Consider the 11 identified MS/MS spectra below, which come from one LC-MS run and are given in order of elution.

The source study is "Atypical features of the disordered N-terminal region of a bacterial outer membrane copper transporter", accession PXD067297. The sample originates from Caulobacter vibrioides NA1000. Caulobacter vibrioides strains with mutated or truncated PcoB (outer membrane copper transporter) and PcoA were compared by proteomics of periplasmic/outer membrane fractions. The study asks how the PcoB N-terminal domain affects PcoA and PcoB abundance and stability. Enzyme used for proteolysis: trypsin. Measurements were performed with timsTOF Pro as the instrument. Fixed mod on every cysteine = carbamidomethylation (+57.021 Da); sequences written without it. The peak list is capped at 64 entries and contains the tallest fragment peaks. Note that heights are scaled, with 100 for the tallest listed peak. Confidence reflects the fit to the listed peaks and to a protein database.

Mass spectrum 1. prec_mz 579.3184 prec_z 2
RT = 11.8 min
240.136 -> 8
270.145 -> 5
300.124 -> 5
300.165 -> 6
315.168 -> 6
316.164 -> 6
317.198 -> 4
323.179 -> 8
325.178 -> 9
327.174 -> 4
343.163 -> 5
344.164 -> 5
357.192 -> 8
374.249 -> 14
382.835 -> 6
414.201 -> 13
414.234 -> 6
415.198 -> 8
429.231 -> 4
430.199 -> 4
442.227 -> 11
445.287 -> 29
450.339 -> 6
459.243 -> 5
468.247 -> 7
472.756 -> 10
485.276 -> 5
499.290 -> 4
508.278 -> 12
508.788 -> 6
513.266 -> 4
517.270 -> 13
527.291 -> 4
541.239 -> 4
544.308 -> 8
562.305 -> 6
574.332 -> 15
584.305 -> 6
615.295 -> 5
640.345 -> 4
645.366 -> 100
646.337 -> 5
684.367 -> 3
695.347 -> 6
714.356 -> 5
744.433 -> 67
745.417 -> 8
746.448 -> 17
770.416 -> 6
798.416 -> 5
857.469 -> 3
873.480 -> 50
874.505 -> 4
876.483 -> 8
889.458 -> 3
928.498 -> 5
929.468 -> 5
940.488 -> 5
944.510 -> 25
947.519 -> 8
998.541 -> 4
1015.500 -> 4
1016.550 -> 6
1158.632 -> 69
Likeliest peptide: AAAAEVAEARAK
P(correct): 0.99
Could also be: -
PTMs: none | Species: Caulobacter vibrioides | Observed mass: 1156.622 Da
Peak labels: 645.37 (y6), 744.43 (y7), 873.48 (y8), 445.29 (y4), 944.51 (y9), 574.33 (y5), 374.25 (y3), 414.20 (b5), 508.28 (y10 2+), 472.76 (y9 2+), 584.31 (b7), 695.35 (b8-H2O), 940.49 (b10), 343.16 (internal AAAE), 513.27 (b6), 998.54 (y10-NH3)

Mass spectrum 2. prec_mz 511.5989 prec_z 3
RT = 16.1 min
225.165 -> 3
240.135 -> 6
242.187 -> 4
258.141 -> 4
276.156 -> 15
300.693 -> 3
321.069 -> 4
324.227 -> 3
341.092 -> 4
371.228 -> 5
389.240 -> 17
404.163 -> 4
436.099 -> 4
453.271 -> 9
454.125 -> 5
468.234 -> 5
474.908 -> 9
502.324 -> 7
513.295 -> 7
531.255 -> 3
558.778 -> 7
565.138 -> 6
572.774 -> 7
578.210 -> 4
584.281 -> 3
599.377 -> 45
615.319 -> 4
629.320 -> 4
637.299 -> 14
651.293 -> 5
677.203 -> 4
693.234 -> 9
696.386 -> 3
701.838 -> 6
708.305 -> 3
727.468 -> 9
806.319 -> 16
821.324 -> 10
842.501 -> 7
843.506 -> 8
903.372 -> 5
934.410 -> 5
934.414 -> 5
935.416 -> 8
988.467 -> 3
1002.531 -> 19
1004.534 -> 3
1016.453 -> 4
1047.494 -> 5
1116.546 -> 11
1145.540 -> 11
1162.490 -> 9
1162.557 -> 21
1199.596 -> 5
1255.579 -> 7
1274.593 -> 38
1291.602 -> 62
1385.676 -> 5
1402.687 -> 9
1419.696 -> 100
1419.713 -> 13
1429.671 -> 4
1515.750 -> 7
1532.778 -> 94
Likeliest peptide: LKECCDKPLLEK
P(correct): 0.99
Could also be: -
PTMs: only the fixed ones | Species: Bos taurus | Observed mass: 1531.775 Da
Peak labels: 1419.70 (y11), 1532.78 (precursor), 1291.60 (y10), 599.38 (y5), 1162.56 (y9), 1002.53 (y8), 389.24 (y3), 806.32 (b6), 276.16 (y2), 637.30 (y10-H2O 2+), 1145.54 (y9-NH3), 453.27 (internal PLLE), 1402.69 (y11-NH3), 727.47 (y6), 572.77 (b9 2+), 502.32 (y4), 842.50 (y7), 565.14 (internal ECCD), 701.84 (y11-NH3 2+), 934.41 (b7), 371.23 (b3), 242.19 (b2), 629.32 (b10 2+), 258.14 (y2-H2O), 578.21 (internal KECC), 321.07 (internal CC), 404.16 (internal CDK), 324.23 (internal PLL), 531.26 (b4)

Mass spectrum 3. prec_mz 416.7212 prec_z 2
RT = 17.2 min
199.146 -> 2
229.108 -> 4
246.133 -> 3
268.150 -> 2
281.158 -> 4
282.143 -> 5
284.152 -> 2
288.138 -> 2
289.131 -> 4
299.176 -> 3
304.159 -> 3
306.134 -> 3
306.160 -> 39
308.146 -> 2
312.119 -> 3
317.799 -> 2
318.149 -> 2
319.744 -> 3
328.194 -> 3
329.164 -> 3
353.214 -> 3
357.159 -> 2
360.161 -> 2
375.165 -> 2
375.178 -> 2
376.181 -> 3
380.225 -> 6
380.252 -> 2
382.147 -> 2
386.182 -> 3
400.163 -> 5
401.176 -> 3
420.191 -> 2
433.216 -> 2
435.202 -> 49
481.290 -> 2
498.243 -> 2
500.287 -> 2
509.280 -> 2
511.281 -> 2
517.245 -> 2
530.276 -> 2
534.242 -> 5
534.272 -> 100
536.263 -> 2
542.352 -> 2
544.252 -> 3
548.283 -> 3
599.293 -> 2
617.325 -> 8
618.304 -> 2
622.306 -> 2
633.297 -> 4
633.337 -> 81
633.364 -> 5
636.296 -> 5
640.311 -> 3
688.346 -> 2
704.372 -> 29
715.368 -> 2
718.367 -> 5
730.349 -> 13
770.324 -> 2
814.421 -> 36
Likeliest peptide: QAVVEMR
P(correct): 0.99
Could also be: -
PTMs: none | Species: Caulobacter vibrioides | Observed mass: 831.428 Da
Peak labels: 534.27 (y4), 633.34 (y5), 435.20 (y3), 306.16 (y2), 704.37 (y6), 380.23 (b4-H2O), 282.14 (b3-NH3), 289.13 (y2-NH3), 281.16 (b3-H2O), 640.31 (b6-H2O), 299.18 (b3), 199.15 (internal VV), 360.16 (internal VEM), 509.28 (b5-H2O), 517.25 (y4-NH3)

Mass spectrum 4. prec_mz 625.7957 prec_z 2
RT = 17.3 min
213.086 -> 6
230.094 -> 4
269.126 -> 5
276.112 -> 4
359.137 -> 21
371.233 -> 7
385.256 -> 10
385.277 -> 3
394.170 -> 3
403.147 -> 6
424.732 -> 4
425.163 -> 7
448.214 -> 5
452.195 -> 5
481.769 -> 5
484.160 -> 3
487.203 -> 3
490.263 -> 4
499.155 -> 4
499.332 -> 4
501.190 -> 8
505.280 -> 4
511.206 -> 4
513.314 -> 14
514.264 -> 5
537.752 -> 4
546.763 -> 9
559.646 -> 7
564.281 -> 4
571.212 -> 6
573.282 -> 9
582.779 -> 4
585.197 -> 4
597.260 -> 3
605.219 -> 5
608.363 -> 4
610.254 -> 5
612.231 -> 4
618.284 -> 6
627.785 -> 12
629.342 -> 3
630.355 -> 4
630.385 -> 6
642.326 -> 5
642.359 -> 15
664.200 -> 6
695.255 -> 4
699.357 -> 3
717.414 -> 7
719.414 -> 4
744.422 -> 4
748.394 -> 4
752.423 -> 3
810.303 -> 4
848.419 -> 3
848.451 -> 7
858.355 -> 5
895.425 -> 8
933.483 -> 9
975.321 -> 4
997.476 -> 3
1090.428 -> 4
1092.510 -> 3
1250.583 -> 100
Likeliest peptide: SADEMSMKPVR
P(correct): 0.90
Could also be: -
PTMs: none | Species: Caulobacter vibrioides | Observed mass: 1249.577 Da
Peak labels: 1250.58 (precursor), 546.76 (y9 2+), 573.28 (y10-H2O 2+), 848.45 (y7), 371.23 (y3), 717.41 (y6), 403.15 (b4), 630.39 (y5), 499.33 (y4), 424.73 (y7 2+), 537.75 (y9-H2O 2+), 1092.51 (y9)

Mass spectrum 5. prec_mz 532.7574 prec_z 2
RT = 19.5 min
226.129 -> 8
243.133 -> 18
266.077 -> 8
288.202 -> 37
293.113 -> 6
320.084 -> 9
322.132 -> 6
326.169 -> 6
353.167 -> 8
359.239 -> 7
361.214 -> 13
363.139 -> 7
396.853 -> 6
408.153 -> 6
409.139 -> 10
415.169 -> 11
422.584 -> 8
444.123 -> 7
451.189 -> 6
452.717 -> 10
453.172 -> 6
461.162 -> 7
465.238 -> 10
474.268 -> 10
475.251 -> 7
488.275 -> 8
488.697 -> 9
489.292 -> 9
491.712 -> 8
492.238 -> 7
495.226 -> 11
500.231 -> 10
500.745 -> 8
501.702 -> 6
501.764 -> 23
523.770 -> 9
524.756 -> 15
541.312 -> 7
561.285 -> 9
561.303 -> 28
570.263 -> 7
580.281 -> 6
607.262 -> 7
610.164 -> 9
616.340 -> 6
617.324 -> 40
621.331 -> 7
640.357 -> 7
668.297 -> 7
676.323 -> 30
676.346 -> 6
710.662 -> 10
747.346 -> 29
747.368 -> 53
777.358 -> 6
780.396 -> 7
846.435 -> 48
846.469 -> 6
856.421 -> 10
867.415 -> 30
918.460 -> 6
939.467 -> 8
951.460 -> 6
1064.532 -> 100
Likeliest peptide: AM(+15.99)VADSADLR
P(correct): 0.99
Could also be: -
PTMs: oxidation on M2 | Species: Caulobacter vibrioides | Observed mass: 1063.500 Da
Peak labels: 747.37 (y7), 846.44 (y8), 288.20 (y2), 676.32 (y6), 561.30 (y5), 474.27 (y4)

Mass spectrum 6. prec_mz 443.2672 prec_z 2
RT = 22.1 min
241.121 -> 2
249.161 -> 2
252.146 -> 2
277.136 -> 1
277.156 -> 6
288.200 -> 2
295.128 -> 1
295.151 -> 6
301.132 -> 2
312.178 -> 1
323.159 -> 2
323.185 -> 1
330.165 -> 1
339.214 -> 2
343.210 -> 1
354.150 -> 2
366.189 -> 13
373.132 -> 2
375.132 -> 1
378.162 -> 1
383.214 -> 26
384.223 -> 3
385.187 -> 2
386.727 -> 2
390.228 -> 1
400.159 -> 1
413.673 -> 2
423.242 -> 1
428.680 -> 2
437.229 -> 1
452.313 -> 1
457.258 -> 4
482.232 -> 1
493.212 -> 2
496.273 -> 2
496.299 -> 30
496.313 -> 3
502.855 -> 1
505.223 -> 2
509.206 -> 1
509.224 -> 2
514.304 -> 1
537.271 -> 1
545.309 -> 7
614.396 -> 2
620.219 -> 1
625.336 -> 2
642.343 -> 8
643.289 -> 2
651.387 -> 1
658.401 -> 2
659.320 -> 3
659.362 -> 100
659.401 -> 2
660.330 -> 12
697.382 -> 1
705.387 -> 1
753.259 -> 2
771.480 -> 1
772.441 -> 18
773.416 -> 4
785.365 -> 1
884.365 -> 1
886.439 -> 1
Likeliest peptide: LIYLAHR
P(correct): 0.99
Could also be: -
PTMs: none | Species: Caulobacter vibrioides | Observed mass: 884.520 Da
Peak labels: 659.36 (y5), 496.30 (y4), 383.21 (y3), 772.44 (y6), 366.19 (y3-NH3), 295.15 (y2-NH3), 277.16 (internal IY), 386.73 (y6 2+), 249.16 (internal IY-CO), 312.18 (y2)

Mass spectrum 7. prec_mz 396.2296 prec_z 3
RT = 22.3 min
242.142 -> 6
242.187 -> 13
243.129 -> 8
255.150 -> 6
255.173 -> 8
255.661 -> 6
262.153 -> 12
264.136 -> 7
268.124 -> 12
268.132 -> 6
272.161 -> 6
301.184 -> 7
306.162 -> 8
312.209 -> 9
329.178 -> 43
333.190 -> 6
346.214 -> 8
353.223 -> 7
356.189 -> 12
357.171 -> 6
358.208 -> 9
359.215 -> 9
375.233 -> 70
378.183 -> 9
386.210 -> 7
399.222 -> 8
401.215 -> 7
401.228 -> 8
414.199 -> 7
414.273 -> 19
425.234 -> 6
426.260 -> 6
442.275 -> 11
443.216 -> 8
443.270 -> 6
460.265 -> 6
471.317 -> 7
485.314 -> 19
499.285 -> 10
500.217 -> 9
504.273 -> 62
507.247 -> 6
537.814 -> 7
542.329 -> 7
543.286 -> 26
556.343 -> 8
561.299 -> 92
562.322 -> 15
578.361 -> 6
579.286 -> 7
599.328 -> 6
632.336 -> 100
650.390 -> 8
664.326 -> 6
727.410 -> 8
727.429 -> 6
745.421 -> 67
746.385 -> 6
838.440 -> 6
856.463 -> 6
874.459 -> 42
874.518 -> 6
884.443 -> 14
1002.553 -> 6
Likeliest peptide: IAKELAGELSR
P(correct): 0.99
Could also be: -
PTMs: none | Species: Caulobacter vibrioides | Observed mass: 1185.667 Da
Peak labels: 632.34 (y6), 561.30 (y5), 375.23 (y3), 745.42 (y7), 504.27 (y4), 874.46 (y8), 543.29 (y5-H2O), 262.15 (y2), 358.21 (y3-NH3), 727.41 (y7-H2O), 425.23 (b4-NH3), 856.46 (y8-H2O), 1002.55 (y9)

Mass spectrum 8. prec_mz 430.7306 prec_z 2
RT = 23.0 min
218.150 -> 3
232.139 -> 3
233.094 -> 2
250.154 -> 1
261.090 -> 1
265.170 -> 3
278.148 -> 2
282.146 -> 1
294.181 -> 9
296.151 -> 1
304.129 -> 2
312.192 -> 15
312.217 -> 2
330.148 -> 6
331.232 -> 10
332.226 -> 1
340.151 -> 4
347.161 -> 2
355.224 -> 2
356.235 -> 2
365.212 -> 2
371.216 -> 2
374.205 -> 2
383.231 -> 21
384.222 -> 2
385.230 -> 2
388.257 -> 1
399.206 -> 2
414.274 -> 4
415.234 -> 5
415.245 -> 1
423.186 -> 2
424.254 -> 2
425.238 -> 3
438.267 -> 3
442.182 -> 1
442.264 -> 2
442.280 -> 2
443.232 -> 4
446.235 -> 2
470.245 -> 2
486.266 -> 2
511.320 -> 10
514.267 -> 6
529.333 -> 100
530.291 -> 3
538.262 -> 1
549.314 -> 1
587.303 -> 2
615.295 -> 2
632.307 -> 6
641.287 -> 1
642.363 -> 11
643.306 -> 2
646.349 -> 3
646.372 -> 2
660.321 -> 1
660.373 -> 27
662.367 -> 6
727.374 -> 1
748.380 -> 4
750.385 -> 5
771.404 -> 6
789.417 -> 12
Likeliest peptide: AEMPTLAK
P(correct): 0.99
Could also be: -
PTMs: none | Species: Caulobacter vibrioides | Observed mass: 859.447 Da
Peak labels: 529.33 (y5), 660.37 (y6), 383.23 (internal PTLA), 312.19 (internal PTL), 789.42 (y7), 642.36 (y6-H2O), 331.23 (y3), 511.32 (y5-H2O), 294.18 (internal PTL-H2O), 330.15 (internal MPT), 771.40 (y7-H2O), 443.23 (internal MPTL), 414.27 (y4-H2O), 218.15 (y2), 265.17 (y5 2+), 233.09 (internal EM-CO), 643.31 (b6), 304.13 (a3), 261.09 (internal EM)

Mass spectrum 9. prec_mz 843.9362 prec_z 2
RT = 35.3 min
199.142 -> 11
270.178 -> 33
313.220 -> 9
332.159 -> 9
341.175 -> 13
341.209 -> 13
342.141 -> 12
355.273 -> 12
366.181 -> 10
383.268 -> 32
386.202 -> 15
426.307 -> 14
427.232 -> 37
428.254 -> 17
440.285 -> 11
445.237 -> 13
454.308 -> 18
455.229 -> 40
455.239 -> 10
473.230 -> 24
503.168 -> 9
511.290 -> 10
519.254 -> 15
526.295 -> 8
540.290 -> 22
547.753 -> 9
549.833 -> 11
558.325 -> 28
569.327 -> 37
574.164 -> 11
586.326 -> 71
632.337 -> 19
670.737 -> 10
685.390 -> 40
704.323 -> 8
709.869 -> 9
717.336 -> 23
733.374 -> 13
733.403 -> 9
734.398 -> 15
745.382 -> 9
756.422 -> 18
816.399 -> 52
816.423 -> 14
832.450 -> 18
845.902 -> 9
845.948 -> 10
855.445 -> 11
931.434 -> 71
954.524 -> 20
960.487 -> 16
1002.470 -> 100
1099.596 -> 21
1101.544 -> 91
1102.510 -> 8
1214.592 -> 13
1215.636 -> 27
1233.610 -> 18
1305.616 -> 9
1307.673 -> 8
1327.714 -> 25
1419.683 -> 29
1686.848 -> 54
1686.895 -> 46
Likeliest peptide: SASGGLLVADVETGEGPK
P(correct): 0.90
Could also be: -
PTMs: none | Species: Caulobacter vibrioides | Observed mass: 1685.858 Da
Peak labels: 1002.47 (y10), 1101.54 (y11), 586.33 (b7), 931.43 (y9), 1686.85 (precursor), 816.40 (y8), 455.23 (b6-H2O), 685.39 (b8), 558.33 (a7), 1327.71 (y13), 473.23 (b6), 717.34 (y7), 756.42 (b9), 445.24 (a6), 342.14 (b5-H2O)
Probable co-eluting peptide: VVALADGTQVTLDGATR, 2+, precursor 843.95. Ions: 199.14 (b2), 270.18 (b3), 519.25 (y5), 569.33 (b6), 632.34 (y6), 832.45 (y8), 954.52 (b10), 1233.61 (y12)

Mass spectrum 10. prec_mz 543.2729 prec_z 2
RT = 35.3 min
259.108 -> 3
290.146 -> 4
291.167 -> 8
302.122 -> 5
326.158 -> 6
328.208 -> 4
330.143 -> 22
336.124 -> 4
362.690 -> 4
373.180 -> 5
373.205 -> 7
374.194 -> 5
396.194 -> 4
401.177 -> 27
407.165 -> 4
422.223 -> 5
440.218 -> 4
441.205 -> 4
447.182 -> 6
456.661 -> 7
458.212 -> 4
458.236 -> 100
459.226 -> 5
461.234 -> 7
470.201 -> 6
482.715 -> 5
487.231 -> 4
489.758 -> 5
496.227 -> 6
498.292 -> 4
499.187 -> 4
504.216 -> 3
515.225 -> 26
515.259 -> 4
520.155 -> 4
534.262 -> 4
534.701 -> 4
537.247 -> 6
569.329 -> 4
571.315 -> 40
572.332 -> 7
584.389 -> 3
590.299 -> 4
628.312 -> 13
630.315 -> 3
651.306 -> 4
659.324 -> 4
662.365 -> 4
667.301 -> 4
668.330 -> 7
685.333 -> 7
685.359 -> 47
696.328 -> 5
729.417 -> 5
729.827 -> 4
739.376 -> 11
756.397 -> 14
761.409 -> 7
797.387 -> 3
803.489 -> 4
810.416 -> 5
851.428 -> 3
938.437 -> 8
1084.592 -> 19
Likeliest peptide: (-17.03)-QFAANLPADR
P(correct): 0.99
Could also be: -
PTMs: cyclisation to pyroglutamate on the N-terminus | Species: Caulobacter vibrioides | Observed mass: 1084.531 Da
Peak labels: 458.24 (y4), 685.36 (y6), 571.32 (y5), 401.18 (b4), 515.23 (b5), 330.14 (b3), 756.40 (y7), 628.31 (b6), 739.38 (y7-NH3), 668.33 (y6-NH3), 810.42 (y8-NH3), 440.22 (y4-H2O), 534.26 (precursor-H2O 2+), 290.15 (y2), 441.21 (y4-NH3), 487.23 (a5), 259.11 (b2)

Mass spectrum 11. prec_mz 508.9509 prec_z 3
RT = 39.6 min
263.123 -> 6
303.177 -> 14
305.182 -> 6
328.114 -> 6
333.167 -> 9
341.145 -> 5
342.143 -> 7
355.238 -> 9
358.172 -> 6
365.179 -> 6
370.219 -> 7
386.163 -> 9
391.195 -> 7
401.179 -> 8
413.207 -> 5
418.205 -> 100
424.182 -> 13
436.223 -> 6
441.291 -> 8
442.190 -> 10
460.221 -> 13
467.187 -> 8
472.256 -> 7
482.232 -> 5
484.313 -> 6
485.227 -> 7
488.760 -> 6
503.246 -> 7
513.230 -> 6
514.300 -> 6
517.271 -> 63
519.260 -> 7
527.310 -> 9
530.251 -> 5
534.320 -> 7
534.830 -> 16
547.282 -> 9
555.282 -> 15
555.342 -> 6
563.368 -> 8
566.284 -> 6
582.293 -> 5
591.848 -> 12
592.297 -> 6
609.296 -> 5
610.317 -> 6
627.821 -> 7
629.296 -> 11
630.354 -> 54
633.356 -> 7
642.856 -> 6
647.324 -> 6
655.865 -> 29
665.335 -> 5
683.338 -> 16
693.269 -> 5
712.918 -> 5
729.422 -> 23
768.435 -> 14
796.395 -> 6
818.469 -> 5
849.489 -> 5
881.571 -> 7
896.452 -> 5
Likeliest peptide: ALAAGPETLALVGGER
P(correct): 0.90
Could also be: -
PTMs: none | Observed mass: 1523.831 Da
Peak labels: 418.21 (y4), 517.27 (y5), 630.35 (y6), 401.18 (y4-NH3), 592.30 (b7-H2O), 610.32 (b7)